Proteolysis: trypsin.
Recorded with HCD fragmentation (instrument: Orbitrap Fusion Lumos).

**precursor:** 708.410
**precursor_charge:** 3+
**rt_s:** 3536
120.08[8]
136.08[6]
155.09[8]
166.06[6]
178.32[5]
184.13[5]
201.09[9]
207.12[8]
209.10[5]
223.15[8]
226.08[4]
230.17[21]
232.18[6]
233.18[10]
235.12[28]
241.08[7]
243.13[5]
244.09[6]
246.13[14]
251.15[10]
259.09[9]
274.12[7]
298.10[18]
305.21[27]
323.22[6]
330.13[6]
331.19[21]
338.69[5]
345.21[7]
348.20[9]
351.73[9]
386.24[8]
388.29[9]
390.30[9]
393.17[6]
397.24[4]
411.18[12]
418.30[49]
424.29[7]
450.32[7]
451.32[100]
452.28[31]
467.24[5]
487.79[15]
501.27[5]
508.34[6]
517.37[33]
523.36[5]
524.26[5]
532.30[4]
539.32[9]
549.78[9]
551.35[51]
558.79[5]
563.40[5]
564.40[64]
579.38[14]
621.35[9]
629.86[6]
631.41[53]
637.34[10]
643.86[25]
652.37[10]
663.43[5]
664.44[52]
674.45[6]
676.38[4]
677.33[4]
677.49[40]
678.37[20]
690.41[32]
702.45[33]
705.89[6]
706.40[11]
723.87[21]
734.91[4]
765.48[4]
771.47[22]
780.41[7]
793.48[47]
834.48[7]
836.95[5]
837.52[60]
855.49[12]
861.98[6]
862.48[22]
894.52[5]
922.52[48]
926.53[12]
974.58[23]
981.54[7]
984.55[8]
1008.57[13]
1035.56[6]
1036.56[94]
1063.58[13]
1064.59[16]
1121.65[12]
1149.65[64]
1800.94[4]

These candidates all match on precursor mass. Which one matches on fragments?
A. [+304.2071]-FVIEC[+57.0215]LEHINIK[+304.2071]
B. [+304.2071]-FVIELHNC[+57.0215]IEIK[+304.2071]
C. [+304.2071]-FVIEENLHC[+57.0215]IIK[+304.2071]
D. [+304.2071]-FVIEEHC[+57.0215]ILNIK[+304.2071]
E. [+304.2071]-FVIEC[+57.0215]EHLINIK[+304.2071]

Answer: C
The matched b and y ions number 8 for A, 8 for B, 17 for C, 9 for D and 8 for E.

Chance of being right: 99%
Peaks accounted for:
451.32  y1
564.40  y2
677.49  y3
837.52  y4
974.58  y5
487.79  y5^2
452.28  b1
551.35  b2
664.44  b3
793.48  b4
922.52  b5
1036.56  b6
1149.65  b7
643.86  b8^2
723.87  b9^2
780.41  b10^2
836.95  b11^2
424.29  a1
523.36  a2
765.48  a4
894.52  a5
1008.57  a6
1121.65  a7
223.15  int. LH-CO
226.08  int. EN-H2O
241.08  int. EE-H2O
243.13  int. IE
244.09  int. EN
246.13  int. C[+57.0215]I-CO
251.15  int. LH
259.09  int. EE
274.12  int. C[+57.0215]I
298.10  int. HC[+57.0215]
411.18  int. LHC[+57.0215]
524.26  int. LHC[+57.0215]I
120.08  Imm-F
305.21  intact tag
Another precursor seems to contribute: [+304.2071]-LVNAC[+57.0215]LAEELPHIHAFEQK[+304.2071], charge 4, m/z 707.64; its peaks: b2 517.37, y2 579.38, b3 631.41, b4 702.45, y4 855.49, b5 862.48, y5 926.53, y6 1063.58